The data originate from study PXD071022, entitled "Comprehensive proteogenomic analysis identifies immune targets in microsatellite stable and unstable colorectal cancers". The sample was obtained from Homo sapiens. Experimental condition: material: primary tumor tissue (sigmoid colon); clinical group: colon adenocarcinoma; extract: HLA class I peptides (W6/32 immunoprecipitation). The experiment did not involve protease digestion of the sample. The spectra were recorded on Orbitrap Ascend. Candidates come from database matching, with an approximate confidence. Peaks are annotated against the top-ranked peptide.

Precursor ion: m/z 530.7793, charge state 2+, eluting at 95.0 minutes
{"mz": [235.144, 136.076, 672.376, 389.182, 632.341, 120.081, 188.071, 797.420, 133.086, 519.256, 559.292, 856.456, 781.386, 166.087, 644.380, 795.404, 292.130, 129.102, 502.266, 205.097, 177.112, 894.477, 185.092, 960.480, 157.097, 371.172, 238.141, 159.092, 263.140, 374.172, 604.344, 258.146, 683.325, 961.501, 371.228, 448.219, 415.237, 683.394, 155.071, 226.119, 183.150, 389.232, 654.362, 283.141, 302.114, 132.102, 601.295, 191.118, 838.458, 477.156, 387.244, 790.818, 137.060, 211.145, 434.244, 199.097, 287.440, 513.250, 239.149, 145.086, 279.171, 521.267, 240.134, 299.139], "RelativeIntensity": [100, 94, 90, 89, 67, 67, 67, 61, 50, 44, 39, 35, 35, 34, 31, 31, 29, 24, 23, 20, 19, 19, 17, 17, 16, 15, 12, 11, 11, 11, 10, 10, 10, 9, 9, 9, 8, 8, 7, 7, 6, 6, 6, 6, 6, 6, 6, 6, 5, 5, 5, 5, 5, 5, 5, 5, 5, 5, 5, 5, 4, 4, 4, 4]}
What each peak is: 159.092 [imm. W] | 205.097 [y_1] | 240.134 [b_2-H2O] | 258.146 [b_2] | 292.130 [y_2] | 371.172 [b_3-H2O] | 389.182 [b_3] | 415.237 [int MGII] | 502.266 [y_4] | 559.292 [b_5] | 644.380 [a_6] | 654.362 [b_6-H2O] | 672.376 [b_6] | 838.458 [b_8-H2O] | 856.456 [b_8]
Candidate sequences: {"KEMGIIPSW": "99%"}
Molecular formula: C49H77N11O13S; Species: Homo sapiens; Neutral mass: 1059.544 Da
Looks chimeric with: VYDGKFAIF, 2+, precursor 530.28. Ions: 166.087 [y_1] | 263.140 [b_2] | 279.171 [y_2] | 781.386 [b_7] | 797.420 [y_7] | 894.477 [b_8] | 960.480 [y_8]